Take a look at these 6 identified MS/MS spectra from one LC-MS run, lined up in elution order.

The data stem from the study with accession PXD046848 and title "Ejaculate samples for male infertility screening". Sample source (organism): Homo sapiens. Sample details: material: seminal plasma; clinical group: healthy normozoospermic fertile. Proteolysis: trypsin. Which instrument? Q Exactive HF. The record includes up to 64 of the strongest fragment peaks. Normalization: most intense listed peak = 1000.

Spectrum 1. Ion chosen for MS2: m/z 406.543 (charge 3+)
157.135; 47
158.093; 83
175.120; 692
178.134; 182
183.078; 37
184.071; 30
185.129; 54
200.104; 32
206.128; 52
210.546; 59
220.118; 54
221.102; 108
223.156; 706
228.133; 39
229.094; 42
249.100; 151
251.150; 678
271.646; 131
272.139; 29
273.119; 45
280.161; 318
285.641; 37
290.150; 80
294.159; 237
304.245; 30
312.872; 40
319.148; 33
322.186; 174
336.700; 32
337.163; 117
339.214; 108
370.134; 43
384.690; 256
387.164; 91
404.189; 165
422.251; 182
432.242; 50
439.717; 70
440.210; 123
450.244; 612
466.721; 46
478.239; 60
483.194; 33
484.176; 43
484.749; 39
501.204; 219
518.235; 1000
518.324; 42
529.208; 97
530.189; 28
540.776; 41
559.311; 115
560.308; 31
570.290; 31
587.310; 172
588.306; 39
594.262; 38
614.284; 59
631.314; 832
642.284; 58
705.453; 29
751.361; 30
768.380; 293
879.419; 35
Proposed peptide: HLAQHLNNDR - confident
Modified residues: none
Bonds covered: 9 of 9
Residues whose order the peaks leave open: none
Explained peaks:
157.135; 47 internal LA-CO
158.093; 83 y1-NH3
175.120; 692 y1
178.134; 182 unassigned
183.078; 37 unassigned
184.071; 30 unassigned
185.129; 54 internal LA
200.104; 32 internal AQ
206.128; 52 unassigned
210.546; 59 unassigned
220.118; 54 unassigned
221.102; 108 unassigned
223.156; 706 a2
228.133; 39 internal LN
229.094; 42 internal NN
249.100; 151 unassigned
251.150; 678 b2
271.646; 131 unassigned
272.139; 29 y2-H2O
273.119; 45 y2-NH3
280.161; 318 unassigned
285.641; 37 b5-NH3^2
290.150; 80 y2
294.159; 237 b5^2
304.245; 30 unassigned
312.872; 40 unassigned
319.148; 33 unassigned
322.186; 174 b3
336.700; 32 unassigned
337.163; 117 internal AQH
339.214; 108 unassigned
370.134; 43 unassigned
384.690; 256 y6^2
387.164; 91 y3-NH3
404.189; 165 y3
422.251; 182 a4
432.242; 50 b4-H2O
439.717; 70 y7-H2O^2
440.210; 123 y7-NH3^2
450.244; 612 b4
466.721; 46 unassigned
478.239; 60 unassigned
483.194; 33 unassigned
484.176; 43 unassigned
484.749; 39 unassigned
501.204; 219 y4-NH3
518.235; 1000 y4
518.324; 42 unassigned
529.208; 97 unassigned
530.189; 28 unassigned
540.776; 41 y9^2
559.311; 115 a5
560.308; 31 unassigned
570.290; 31 unassigned
587.310; 172 b5
588.306; 39 unassigned
594.262; 38 unassigned
614.284; 59 y5-NH3
631.314; 832 y5
642.284; 58 unassigned
705.453; 29 unassigned
751.361; 30 y6-NH3
768.380; 293 y6
879.419; 35 y7-NH3

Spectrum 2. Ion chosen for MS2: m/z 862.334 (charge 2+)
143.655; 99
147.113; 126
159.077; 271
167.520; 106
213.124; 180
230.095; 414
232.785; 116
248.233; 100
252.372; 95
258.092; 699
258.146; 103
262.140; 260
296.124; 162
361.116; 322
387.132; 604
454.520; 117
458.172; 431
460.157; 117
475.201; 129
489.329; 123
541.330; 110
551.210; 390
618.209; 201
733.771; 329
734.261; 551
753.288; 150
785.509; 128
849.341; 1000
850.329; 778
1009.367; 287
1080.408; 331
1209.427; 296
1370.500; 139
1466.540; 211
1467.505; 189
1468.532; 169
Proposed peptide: TGVPC[Carbamidomethyl]EAC[Carbamidomethyl]PSNC[Carbamidomethyl]EDK - fairly confident
Modified residues: carbamidomethylation on C5, carbamidomethylation on C8 and carbamidomethylation on C12
Bonds covered: 8 of 14
Residues whose order the peaks leave open: T1-G2, P4-E6, P9-N11, C12-E13
Explained peaks:
143.655; 99 unassigned
147.113; 126 y1
159.077; 271 b2
167.520; 106 unassigned
213.124; 180 unassigned
230.095; 414 unassigned
232.785; 116 unassigned
248.233; 100 unassigned
252.372; 95 unassigned
258.092; 699 unassigned
258.146; 103 b3
262.140; 260 y2
296.124; 162 unassigned
361.116; 322 internal C[Carbamidomethyl]EA
387.132; 604 internal PC[Carbamidomethyl]E
454.520; 117 unassigned
458.172; 431 internal PC[Carbamidomethyl]EA
460.157; 117 unassigned
475.201; 129 unassigned
489.329; 123 unassigned
541.330; 110 unassigned
551.210; 390 y4
618.209; 201 unassigned
733.771; 329 y12^2
734.261; 551 unassigned
753.288; 150 unassigned
785.509; 128 unassigned
849.341; 1000 y7
850.329; 778 unassigned
1009.367; 287 y8
1080.408; 331 y9
1209.427; 296 unassigned
1370.500; 139 unassigned
1466.540; 211 y12
1467.505; 189 unassigned
1468.532; 169 unassigned

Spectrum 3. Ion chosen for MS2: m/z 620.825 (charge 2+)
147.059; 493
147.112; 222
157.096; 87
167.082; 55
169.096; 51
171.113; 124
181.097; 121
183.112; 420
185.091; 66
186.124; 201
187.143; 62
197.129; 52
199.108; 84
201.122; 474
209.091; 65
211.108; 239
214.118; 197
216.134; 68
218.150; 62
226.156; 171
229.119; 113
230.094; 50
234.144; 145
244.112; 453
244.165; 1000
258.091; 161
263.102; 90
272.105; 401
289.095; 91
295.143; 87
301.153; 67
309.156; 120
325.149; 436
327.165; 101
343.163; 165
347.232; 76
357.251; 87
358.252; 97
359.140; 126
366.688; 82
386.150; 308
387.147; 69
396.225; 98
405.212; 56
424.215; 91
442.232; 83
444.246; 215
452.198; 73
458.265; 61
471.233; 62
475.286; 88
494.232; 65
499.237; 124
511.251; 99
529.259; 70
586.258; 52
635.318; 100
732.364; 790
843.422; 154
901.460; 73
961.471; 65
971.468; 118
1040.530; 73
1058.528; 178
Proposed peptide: EPITLQDPEAK - fairly confident
Modified residues: none
Bonds covered: 4 of 10
Residues whose order the peaks leave open: E1-I3, T4-D7, P8-E9
Explained peaks:
147.059; 493 unassigned
147.112; 222 y1
157.096; 87 unassigned
167.082; 55 unassigned
169.096; 51 unassigned
171.113; 124 unassigned
181.097; 121 unassigned
183.112; 420 unassigned
185.091; 66 unassigned
186.124; 201 unassigned
187.143; 62 unassigned
197.129; 52 unassigned
199.108; 84 a2
201.122; 474 y2-NH3
209.091; 65 b2-H2O
211.108; 239 unassigned
214.118; 197 unassigned
216.134; 68 unassigned
218.150; 62 y2
226.156; 171 unassigned
229.119; 113 unassigned
230.094; 50 unassigned
234.144; 145 unassigned
244.112; 453 unassigned
244.165; 1000 unassigned
258.091; 161 unassigned
263.102; 90 unassigned
272.105; 401 unassigned
289.095; 91 unassigned
295.143; 87 unassigned
301.153; 67 unassigned
309.156; 120 unassigned
325.149; 436 unassigned
327.165; 101 unassigned
343.163; 165 unassigned
347.232; 76 unassigned
357.251; 87 unassigned
358.252; 97 unassigned
359.140; 126 unassigned
366.688; 82 unassigned
386.150; 308 unassigned
387.147; 69 unassigned
396.225; 98 unassigned
405.212; 56 unassigned
424.215; 91 unassigned
442.232; 83 y8-H2O^2
444.246; 215 y4
452.198; 73 unassigned
458.265; 61 unassigned
471.233; 62 unassigned
475.286; 88 unassigned
494.232; 65 unassigned
499.237; 124 unassigned
511.251; 99 unassigned
529.259; 70 unassigned
586.258; 52 unassigned
635.318; 100 unassigned
732.364; 790 unassigned
843.422; 154 unassigned
901.460; 73 y8
961.471; 65 unassigned
971.468; 118 unassigned
1040.530; 73 unassigned
1058.528; 178 unassigned

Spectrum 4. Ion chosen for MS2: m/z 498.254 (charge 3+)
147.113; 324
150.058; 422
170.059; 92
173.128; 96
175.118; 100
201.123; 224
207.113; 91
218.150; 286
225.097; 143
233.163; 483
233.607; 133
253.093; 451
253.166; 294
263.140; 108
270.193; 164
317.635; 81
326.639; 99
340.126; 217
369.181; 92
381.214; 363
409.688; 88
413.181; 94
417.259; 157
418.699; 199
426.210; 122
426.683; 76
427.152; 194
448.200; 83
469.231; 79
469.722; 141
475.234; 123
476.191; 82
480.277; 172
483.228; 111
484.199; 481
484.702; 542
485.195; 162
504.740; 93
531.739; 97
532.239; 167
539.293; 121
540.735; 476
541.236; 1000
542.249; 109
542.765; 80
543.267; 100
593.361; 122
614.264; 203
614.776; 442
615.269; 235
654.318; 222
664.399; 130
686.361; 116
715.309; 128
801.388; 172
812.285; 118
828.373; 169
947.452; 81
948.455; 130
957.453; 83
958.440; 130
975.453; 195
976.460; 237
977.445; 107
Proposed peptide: M[Oxidation]GDTHTGLALVYAK - fairly confident
Modified residues: oxidation on M1
Bonds covered: 6 of 13
Residues whose order the peaks leave open: M1-L8
Explained peaks:
147.113; 324 y1
150.058; 422 unassigned
170.059; 92 unassigned
173.128; 96 unassigned
175.118; 100 unassigned
201.123; 224 y2-NH3
207.113; 91 unassigned
218.150; 286 y2
225.097; 143 unassigned
233.163; 483 unassigned
233.607; 133 unassigned
253.093; 451 unassigned
253.166; 294 unassigned
263.140; 108 unassigned
270.193; 164 unassigned
317.635; 81 unassigned
326.639; 99 unassigned
340.126; 217 unassigned
369.181; 92 unassigned
381.214; 363 y3
409.688; 88 unassigned
413.181; 94 unassigned
417.259; 157 unassigned
418.699; 199 unassigned
426.210; 122 unassigned
426.683; 76 unassigned
427.152; 194 unassigned
448.200; 83 unassigned
469.231; 79 unassigned
469.722; 141 unassigned
475.234; 123 unassigned
476.191; 82 unassigned
480.277; 172 y4
483.228; 111 unassigned
484.199; 481 unassigned
484.702; 542 unassigned
485.195; 162 unassigned
504.740; 93 unassigned
531.739; 97 unassigned
532.239; 167 unassigned
539.293; 121 unassigned
540.735; 476 unassigned
541.236; 1000 unassigned
542.249; 109 unassigned
542.765; 80 unassigned
543.267; 100 unassigned
593.361; 122 y5
614.264; 203 unassigned
614.776; 442 unassigned
615.269; 235 unassigned
654.318; 222 unassigned
664.399; 130 y6
686.361; 116 unassigned
715.309; 128 unassigned
801.388; 172 unassigned
812.285; 118 unassigned
828.373; 169 unassigned
947.452; 81 unassigned
948.455; 130 unassigned
957.453; 83 unassigned
958.440; 130 unassigned
975.453; 195 unassigned
976.460; 237 unassigned
977.445; 107 unassigned

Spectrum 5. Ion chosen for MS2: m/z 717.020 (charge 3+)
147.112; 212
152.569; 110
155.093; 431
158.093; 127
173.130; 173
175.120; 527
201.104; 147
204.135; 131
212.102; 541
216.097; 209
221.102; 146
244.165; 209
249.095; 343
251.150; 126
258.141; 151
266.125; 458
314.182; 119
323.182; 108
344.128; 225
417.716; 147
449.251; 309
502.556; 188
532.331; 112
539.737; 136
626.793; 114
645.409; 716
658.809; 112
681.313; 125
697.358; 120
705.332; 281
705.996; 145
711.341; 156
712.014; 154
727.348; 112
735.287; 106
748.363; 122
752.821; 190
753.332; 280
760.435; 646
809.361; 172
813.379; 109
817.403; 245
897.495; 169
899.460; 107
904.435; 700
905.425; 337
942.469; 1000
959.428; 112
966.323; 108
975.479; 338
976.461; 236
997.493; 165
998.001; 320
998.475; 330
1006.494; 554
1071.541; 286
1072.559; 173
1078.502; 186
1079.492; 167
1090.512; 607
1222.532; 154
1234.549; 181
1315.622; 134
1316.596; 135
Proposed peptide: HQSLRPDEDSSHDLMLLR - confident
Modified residues: none
Bonds covered: 9 of 17
Residues whose order the peaks leave open: S3-D7, E8-D9, M15-L17
Explained peaks:
147.112; 212 unassigned
152.569; 110 unassigned
155.093; 431 unassigned
158.093; 127 y1-NH3
173.130; 173 unassigned
175.120; 527 y1
201.104; 147 unassigned
204.135; 131 unassigned
212.102; 541 unassigned
216.097; 209 internal QS
221.102; 146 unassigned
244.165; 209 unassigned
249.095; 343 b2-NH3
251.150; 126 unassigned
258.141; 151 unassigned
266.125; 458 b2
314.182; 119 unassigned
323.182; 108 unassigned
344.128; 225 unassigned
417.716; 147 b7^2
449.251; 309 y7^2
502.556; 188 unassigned
532.331; 112 y4
539.737; 136 unassigned
626.793; 114 b11^2
645.409; 716 y5
658.809; 112 unassigned
681.313; 125 unassigned
697.358; 120 unassigned
705.332; 281 unassigned
705.996; 145 unassigned
711.341; 156 precursor-NH3^3
712.014; 154 unassigned
727.348; 112 unassigned
735.287; 106 unassigned
748.363; 122 unassigned
752.821; 190 b13^2
753.332; 280 unassigned
760.435; 646 y6
809.361; 172 b14^2
813.379; 109 unassigned
817.403; 245 b7-NH3
897.495; 169 y7
899.460; 107 unassigned
904.435; 700 unassigned
905.425; 337 unassigned
942.469; 1000 y16^2
959.428; 112 unassigned
966.323; 108 unassigned
975.479; 338 unassigned
976.461; 236 unassigned
997.493; 165 y17-H2O^2
998.001; 320 y17-NH3^2
998.475; 330 unassigned
1006.494; 554 y17^2
1071.541; 286 y9
1072.559; 173 unassigned
1078.502; 186 b9
1079.492; 167 unassigned
1090.512; 607 unassigned
1222.532; 154 unassigned
1234.549; 181 b11-H2O
1315.622; 134 y11
1316.596; 135 unassigned

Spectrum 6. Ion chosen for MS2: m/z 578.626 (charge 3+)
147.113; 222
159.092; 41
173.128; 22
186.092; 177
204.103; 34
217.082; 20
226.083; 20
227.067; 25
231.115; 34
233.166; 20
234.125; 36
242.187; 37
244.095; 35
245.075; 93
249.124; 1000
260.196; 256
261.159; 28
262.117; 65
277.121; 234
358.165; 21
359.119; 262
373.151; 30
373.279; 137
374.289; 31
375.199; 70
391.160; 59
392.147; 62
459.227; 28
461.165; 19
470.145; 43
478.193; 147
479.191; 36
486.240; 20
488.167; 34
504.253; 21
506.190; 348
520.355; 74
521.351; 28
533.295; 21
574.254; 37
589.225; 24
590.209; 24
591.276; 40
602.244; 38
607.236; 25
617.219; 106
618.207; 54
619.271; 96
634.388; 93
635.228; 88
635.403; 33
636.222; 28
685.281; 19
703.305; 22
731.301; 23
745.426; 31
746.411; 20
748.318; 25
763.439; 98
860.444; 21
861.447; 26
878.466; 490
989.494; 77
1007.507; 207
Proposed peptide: EEVVTVETWQEGSLK - fairly confident
Modified residues: none
Bonds covered: 4 of 14
Residues whose order the peaks leave open: E1-V3, V4-Q10, E11-S13
Explained peaks:
147.113; 222 y1
159.092; 41 Imm-W
173.128; 22 unassigned
186.092; 177 unassigned
204.103; 34 unassigned
217.082; 20 unassigned
226.083; 20 unassigned
227.067; 25 unassigned
231.115; 34 unassigned
233.166; 20 unassigned
234.125; 36 unassigned
242.187; 37 y2-H2O
244.095; 35 unassigned
245.075; 93 unassigned
249.124; 1000 unassigned
260.196; 256 y2
261.159; 28 unassigned
262.117; 65 unassigned
277.121; 234 unassigned
358.165; 21 b3
359.119; 262 unassigned
373.151; 30 unassigned
373.279; 137 unassigned
374.289; 31 unassigned
375.199; 70 unassigned
391.160; 59 unassigned
392.147; 62 unassigned
459.227; 28 unassigned
461.165; 19 unassigned
470.145; 43 unassigned
478.193; 147 unassigned
479.191; 36 unassigned
486.240; 20 unassigned
488.167; 34 unassigned
504.253; 21 unassigned
506.190; 348 unassigned
520.355; 74 unassigned
521.351; 28 unassigned
533.295; 21 y5
574.254; 37 unassigned
589.225; 24 unassigned
590.209; 24 unassigned
591.276; 40 unassigned
602.244; 38 unassigned
607.236; 25 unassigned
617.219; 106 unassigned
618.207; 54 unassigned
619.271; 96 unassigned
634.388; 93 unassigned
635.228; 88 unassigned
635.403; 33 unassigned
636.222; 28 unassigned
685.281; 19 unassigned
703.305; 22 unassigned
731.301; 23 unassigned
745.426; 31 unassigned
746.411; 20 unassigned
748.318; 25 unassigned
763.439; 98 unassigned
860.444; 21 unassigned
861.447; 26 unassigned
878.466; 490 unassigned
989.494; 77 unassigned
1007.507; 207 unassigned
Probably co-isolated: FEDENFILK [z=2] - b2 277.12, y3 373.28, b3 392.15, y5 634.39, b5 635.23, y6 763.44, y7 878.47, y8 1007.51